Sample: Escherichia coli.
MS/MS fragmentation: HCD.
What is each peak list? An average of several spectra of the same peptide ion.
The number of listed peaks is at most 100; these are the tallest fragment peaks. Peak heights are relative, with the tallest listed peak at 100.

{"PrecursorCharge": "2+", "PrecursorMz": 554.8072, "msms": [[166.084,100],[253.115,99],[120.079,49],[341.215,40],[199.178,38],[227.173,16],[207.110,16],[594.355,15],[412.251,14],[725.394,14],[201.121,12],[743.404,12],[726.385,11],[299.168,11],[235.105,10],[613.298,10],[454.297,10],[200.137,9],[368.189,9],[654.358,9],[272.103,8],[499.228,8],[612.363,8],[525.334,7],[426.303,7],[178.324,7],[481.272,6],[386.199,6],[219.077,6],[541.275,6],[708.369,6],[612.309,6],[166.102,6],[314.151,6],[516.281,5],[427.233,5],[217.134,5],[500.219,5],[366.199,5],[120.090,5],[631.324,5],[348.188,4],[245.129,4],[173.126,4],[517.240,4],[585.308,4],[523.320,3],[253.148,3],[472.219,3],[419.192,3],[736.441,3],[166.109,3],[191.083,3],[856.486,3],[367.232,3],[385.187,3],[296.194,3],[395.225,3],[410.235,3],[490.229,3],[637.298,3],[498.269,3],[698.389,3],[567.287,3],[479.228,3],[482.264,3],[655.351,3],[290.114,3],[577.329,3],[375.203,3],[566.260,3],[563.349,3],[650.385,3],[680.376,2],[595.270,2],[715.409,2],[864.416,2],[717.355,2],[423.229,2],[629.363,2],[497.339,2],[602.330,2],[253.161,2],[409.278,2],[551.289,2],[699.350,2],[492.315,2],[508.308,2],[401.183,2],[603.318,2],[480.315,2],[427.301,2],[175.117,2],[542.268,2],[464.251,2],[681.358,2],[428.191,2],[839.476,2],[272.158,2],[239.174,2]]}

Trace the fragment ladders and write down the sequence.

The neutral mass of the precursor (m/z 554.8072, 2+) is 1107.600 Da.

y ladder from the C-terminus, baseline water + proton = 19.018:
y1 166.084: +147.066 = F
y2 253.115: +87.031 = S
y3 366.199: +113.084 = L/I
Difference between MH+ and the last y ion: 742.41 = a stretch of undetermined residues

b-ion series, N-terminus onward, starting at 1.007 (a proton):
b2 227.173: +226.166 = tentatively L/I + L/I
b3 341.215: +114.042 = N
b4 454.297: +113.082 = L/I
b5 525.334: +71.037 = A
b6 612.363: +87.029 = S
b7 743.404: +131.041 = M
b8 856.486: +113.082 = L/I
End of the b ladder to MH+ - H2O: 234.11 = possibly A + Y, or F + S, or H + P

What the steps support is (226.166 Da)NLASMLSF; they leave the rest open. Any L could be I.

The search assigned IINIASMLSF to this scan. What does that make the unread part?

II accounts for the 226.166 gap (calc. 226.168).
The whole peptide comes to 1107.600 Da, against 1107.600 measured.

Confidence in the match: 0.99
Identified fragments:
m/z 166.084: y1
m/z 253.115: y2
m/z 120.079: imm F
m/z 341.215: b3
m/z 199.178: a2
m/z 227.173: b2
m/z 594.355: b6-H2O
m/z 412.251: internal INIA
m/z 725.394: b7-H2O
m/z 201.121: internal LS
m/z 743.404: b7
m/z 726.385: b7-H2O isotope
m/z 299.168: internal NIA
m/z 235.105: y2-H2O
m/z 454.297: b4
m/z 272.103: internal ASM-H2O
m/z 612.363: b6
m/z 525.334: b5
m/z 426.303: a4
m/z 386.199: internal NIAS
m/z 219.077: internal SM
m/z 217.134: internal ML-CO
m/z 366.199: y3
m/z 348.188: y3-H2O
m/z 245.129: internal ML
m/z 173.126: internal LS-CO
m/z 419.192: internal SMLS
m/z 191.083: internal SM-CO
m/z 856.486: b8
m/z 637.298: y6-H2O
m/z 479.228: y4-H2O
m/z 290.114: internal ASM
m/z 566.260: y5-H2O
m/z 715.409: a7
m/z 864.416: y8-H2O
m/z 497.339: a5
m/z 508.308: b5-NH3
m/z 427.301: a4 isotope
m/z 272.158: internal IAS